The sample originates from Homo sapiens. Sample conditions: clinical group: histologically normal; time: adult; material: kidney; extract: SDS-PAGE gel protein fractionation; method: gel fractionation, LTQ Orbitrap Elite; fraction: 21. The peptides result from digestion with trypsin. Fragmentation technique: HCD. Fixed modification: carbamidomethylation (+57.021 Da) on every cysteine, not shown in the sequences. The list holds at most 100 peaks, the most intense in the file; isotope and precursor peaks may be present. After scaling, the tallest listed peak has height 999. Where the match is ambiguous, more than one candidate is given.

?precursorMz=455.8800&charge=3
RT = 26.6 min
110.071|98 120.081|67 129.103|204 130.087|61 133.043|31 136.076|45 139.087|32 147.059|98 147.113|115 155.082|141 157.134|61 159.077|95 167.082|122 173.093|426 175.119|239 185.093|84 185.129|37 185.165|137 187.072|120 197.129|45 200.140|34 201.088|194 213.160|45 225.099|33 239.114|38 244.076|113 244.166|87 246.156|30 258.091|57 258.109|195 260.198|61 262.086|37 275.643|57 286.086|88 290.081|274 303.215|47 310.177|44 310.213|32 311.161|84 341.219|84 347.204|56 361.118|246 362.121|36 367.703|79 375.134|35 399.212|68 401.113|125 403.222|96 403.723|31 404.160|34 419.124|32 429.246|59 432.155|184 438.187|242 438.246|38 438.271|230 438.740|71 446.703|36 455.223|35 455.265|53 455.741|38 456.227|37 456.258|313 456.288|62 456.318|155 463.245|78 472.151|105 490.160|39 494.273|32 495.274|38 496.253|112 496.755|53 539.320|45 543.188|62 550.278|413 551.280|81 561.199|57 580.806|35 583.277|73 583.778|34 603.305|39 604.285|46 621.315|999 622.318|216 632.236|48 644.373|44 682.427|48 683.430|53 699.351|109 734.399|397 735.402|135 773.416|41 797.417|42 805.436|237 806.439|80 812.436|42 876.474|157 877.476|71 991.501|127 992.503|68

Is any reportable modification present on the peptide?
The answer is yes: carbamylation on the N-terminus.

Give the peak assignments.
175.119 y1 +R
303.215 y2 +K
463.245 y3 +C
550.278 y4 +S
275.643 y4(2+)
621.315 y5 +A
311.161 y5(2+)
734.399 y6 +I
367.703 y6(2+)
805.436 y7 +A
403.222 y7(2+)
876.474 y8 +A
438.740 y8(2+)
991.501 y9 +D
496.253 y9(2+)
375.134 b3 +[+43.0058]-AEM
490.160 b4 +D
561.199 b5 +A
632.236 b6 +A
603.305 y5-H2O
604.285 y5-NH3
472.151 b4-H2O
543.188 b5-H2O
258.109 internal DAA
133.043 Imm-C(cam)
403.723 y7(2+) isotope
496.755 y9(2+) isotope
551.280 y4 isotope
622.318 y5 isotope
735.402 y6 isotope
806.439 y7 isotope
877.476 y8 isotope
992.503 y9 isotope

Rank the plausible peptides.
{"[+43.0058]-AEMDAAIASCKR": "very strong"}

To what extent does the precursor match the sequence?
Theoretical m/z = 455.8798, thus error = +0.4 ppm.

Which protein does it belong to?
Methylmalonate-semialdehyde/malonate-semialdehyde dehydrogenase [acylating], mitochondrial (ALDH6A1, Q02252), residues 77 to 88.

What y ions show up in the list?
y1, y2, y3, y4, y5, y6, y7, y8 and y9.